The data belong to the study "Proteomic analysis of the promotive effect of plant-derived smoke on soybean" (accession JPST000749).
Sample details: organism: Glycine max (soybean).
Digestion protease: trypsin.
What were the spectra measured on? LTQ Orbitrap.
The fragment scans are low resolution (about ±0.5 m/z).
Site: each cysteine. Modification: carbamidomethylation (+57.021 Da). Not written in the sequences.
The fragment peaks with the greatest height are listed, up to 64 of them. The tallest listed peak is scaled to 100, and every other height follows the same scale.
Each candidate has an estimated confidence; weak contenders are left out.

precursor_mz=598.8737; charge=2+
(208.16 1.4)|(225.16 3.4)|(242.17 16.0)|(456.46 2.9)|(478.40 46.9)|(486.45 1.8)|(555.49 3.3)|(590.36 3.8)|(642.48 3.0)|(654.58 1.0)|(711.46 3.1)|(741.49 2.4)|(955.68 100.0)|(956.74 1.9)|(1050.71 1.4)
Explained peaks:
  225.16 b2-NH3
  242.17 b2
  456.46 y4
  478.40 y9 2+
  555.49 y5
  642.48 b6
  654.58 y6
  711.46 y7
  741.49 b7
  955.68 y9
  956.74 y9 M+1
  1050.71 b10
Best candidate: LQPFGVVPVIK (0.99)
Modified residues: none
Elemental formula: C59H97N13O13
Mass error: -0.0 ppm
Explained intensity: 96%
Neutral mass: 1195.733 Da
Order not shown by the fragments: L1-Q2, P3-F4, P8-I10